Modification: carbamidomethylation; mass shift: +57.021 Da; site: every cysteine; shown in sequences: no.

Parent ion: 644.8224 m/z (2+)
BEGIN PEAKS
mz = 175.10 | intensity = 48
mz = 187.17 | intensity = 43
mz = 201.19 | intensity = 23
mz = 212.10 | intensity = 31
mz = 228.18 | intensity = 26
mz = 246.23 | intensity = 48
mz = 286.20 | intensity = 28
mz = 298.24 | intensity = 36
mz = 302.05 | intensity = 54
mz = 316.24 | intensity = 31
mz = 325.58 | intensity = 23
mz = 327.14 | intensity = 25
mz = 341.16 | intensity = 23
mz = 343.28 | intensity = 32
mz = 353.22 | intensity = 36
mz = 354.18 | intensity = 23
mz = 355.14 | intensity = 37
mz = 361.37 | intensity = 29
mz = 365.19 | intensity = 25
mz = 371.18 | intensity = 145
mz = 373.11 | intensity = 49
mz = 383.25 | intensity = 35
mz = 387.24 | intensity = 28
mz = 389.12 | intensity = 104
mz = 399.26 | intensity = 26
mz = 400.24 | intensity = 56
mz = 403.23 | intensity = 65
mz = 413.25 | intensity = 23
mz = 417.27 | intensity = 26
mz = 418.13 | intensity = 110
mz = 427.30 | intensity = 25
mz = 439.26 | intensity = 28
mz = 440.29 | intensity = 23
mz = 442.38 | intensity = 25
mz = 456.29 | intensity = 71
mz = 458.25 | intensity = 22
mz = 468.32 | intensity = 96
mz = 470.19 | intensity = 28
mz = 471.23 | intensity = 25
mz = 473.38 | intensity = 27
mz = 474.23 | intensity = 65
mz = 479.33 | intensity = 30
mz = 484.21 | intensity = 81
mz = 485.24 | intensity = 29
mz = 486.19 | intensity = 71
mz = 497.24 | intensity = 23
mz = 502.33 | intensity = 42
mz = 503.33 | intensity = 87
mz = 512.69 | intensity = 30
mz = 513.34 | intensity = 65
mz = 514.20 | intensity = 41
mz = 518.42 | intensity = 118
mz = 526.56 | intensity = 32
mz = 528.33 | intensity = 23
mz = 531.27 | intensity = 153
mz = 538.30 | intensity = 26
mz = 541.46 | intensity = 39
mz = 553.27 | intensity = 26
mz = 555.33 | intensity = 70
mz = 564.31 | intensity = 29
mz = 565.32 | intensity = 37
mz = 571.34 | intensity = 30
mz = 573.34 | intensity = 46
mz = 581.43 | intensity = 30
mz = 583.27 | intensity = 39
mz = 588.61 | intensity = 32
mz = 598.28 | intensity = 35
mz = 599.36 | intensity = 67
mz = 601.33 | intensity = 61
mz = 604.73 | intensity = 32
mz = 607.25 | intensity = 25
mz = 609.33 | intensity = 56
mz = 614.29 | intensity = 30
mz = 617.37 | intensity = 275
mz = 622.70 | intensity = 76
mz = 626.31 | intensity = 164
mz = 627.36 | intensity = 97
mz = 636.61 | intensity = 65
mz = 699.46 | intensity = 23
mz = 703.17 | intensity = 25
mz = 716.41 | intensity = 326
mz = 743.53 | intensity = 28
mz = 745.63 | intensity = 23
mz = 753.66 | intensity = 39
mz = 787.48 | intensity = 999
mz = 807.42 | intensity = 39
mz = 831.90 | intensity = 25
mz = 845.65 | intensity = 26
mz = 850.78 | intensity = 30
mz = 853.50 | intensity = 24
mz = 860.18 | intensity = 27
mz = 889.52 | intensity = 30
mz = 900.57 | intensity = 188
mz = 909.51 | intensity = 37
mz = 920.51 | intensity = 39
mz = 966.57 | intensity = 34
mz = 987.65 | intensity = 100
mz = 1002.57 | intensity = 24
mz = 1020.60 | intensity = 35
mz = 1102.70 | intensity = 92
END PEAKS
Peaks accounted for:
y1: 175.10
b2: 187.17
b3: 302.05
b4-H2O: 371.18
b4: 389.12
y3: 403.23
a5: 474.23
b5-H2O: 484.21
b5-H2O iso1: 485.24
b5: 502.33
y4: 518.42
b6-H2O: 555.33
b6: 573.34
y5-H2O: 599.36
y5: 617.37
y6: 716.41
y7: 787.48
y8: 900.57
y9: 987.65
y10: 1102.70
Plausible peptides:
* ADDSIAVVDLDR (99%)
Modifications: none
Cleavages seen: 9 of 11
Neutral mass: 1287.630 Da
Stretches of unproven order: A1-D2, L10-D11

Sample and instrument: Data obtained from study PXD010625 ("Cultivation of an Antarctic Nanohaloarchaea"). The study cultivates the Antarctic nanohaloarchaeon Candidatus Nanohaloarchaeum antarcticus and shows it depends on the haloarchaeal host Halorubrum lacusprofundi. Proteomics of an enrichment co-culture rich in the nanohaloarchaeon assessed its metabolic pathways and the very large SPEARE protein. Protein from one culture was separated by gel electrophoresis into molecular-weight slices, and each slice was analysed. Conditions of this sample: run type: fraction series; organism: Candidatus Nanohaloarchaeum antarcticus with Halorubrum lacusprofundi (enrichment co-culture); material: cells (whole cell protein extract); extract: SDS-PAGE gel slice, in-gel trypsin digest; fraction: gel slice 175-315 kDa. Cleaved with trypsin. Instrument | Orbitrap Fusion Lumos. The fragment scans are low resolution (about ±0.5 m/z).